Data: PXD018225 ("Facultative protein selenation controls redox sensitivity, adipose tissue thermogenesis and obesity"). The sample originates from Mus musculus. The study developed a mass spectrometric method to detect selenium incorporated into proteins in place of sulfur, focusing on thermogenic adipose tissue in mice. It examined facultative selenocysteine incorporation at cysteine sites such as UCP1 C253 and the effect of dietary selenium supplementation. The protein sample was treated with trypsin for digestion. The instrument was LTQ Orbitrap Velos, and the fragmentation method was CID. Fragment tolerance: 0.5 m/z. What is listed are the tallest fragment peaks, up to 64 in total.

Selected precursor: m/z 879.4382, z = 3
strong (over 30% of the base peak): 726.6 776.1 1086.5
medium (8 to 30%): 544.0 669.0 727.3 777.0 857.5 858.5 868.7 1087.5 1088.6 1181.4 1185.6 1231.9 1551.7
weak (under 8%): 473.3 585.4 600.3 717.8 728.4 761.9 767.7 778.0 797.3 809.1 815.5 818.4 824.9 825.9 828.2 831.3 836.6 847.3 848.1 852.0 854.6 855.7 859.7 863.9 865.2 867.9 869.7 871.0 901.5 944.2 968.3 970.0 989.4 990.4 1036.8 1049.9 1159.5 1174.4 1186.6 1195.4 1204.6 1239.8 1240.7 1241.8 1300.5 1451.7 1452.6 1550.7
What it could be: {"[+229.1629]-RVYNFC[+125.0477]AQDVPSAQQWVDR": 0.99}
Mods: a TMT 6/10/11-plex tag on the N-terminus and N-ethylmaleimide on C6 | Chemical formula: C114[13C]4H175N32[15N]O34S | Cleavages seen: 6 of 18 | Protein: Myotubularin-related protein 5 (Sbf1, Q6ZPE2) | Position in protein: 1841-1859 | Taxon: Mus musculus | Measured neutral mass: 2635.293 Da | Order taken from the database: R1-Q8, S12-A13, Q14-D18
Assignments:
| m/z | ion |
|---|---|
| 544.0 | y9 2+ |
| 669.0 | b8 2+ |
| 726.6 | b9 2+ |
| 776.1 | b10 2+ |
| 831.3 | y6 |
| 989.4 | y8 |
| 1086.5 | y9 |
| 1087.5 | y9 isotope |
| 1185.6 | y10 |
| 1186.6 | y10 isotope |
| 1231.9 | b18 2+ |
| 1300.5 | y11 |
| 1451.7 | b9 |
| 1550.7 | b10 |